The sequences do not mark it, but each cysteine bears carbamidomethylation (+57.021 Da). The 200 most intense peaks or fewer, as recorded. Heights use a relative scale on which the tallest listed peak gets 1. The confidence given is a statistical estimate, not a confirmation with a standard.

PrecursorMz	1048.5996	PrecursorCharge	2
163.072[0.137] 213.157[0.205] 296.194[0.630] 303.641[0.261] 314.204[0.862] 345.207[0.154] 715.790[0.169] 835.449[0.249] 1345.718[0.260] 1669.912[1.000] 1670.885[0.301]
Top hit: VITLPAGVEVTNKDNVVTVK
Reliability: 60%
Neutral mass: 2095.185 Da
Annotation: b2 (213.157), b3-H2O (296.194), b3 (314.204), y16++ (835.449), y12 (1345.718), y16 (1669.912)

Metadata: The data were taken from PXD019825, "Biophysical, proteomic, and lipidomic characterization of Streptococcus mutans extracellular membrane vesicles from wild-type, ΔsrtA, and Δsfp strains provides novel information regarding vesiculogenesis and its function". Origin (species): Streptococcus mutans serotype C. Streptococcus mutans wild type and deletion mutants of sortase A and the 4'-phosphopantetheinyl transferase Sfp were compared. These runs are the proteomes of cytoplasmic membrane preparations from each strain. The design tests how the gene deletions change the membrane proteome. The sample: material: cytoplasmic membrane; medium: Terleckyj defined medium; genotype: srtA deletion. The proteins had been digested by trypsin. Acquired on Q Exactive HF.